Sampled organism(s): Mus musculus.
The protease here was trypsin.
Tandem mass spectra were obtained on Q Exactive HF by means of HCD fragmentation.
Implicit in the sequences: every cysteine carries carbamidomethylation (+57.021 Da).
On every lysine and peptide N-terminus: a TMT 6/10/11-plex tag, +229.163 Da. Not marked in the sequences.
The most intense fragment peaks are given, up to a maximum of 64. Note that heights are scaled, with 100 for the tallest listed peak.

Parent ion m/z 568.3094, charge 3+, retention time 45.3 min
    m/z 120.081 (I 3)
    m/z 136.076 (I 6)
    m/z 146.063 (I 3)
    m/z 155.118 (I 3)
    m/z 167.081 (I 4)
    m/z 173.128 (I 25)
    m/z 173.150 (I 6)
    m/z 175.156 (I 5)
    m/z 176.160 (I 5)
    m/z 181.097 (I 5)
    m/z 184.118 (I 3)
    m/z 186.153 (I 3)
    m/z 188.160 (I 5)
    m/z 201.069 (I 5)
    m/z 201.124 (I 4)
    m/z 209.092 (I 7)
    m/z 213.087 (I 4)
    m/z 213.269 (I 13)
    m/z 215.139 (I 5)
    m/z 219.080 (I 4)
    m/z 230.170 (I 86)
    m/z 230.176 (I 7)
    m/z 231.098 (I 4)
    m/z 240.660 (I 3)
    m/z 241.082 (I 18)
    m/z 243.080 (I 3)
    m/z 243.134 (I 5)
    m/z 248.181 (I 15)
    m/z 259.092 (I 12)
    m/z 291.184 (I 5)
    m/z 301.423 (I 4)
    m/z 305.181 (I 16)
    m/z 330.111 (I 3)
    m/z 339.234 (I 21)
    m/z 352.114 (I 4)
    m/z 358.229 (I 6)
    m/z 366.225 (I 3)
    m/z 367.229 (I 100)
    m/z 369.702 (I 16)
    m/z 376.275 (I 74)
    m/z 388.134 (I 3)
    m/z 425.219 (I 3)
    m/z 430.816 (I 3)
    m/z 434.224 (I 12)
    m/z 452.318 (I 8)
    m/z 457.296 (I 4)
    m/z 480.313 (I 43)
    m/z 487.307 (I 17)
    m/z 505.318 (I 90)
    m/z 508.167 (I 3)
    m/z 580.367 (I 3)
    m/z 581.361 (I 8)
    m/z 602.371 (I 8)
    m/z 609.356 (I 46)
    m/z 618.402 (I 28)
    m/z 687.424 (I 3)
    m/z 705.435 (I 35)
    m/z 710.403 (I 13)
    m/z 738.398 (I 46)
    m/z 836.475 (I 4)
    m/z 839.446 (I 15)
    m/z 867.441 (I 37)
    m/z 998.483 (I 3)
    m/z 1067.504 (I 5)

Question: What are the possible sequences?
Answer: HLEEEMSLEK
ID confidence: firm
Lower-ranked matches: none

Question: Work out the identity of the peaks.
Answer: 376.275: y1; 505.318: y2; 618.402: y3; 705.435: y4; 836.475: y5; 367.229: b1; 184.118: b1^2; 480.313: b2; 240.660: b2^2; 609.356: b3; 305.181: b3^2; 738.398: b4; 369.702: b4^2; 867.441: b5; 434.224: b5^2; 998.483: b6; 487.307: y2-18; 687.424: y4-18; 425.219: b5-18^2; 1067.504: b7-18; 339.234: a1; 452.318: a2; 581.361: a3; 710.403: a4; 839.446: a5; 173.128: SL-28 internal; 201.069: MS-18 internal; 201.124: SL internal; 215.139: LE-28 internal; 219.080: MS internal; 231.098: EE-28 internal; 241.082: EE-18 internal; 243.134: LE internal; 259.092: EE internal; 388.134: EEE internal; 230.170: intact tag

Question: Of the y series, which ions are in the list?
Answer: y1, y2, y3, y4 and y5.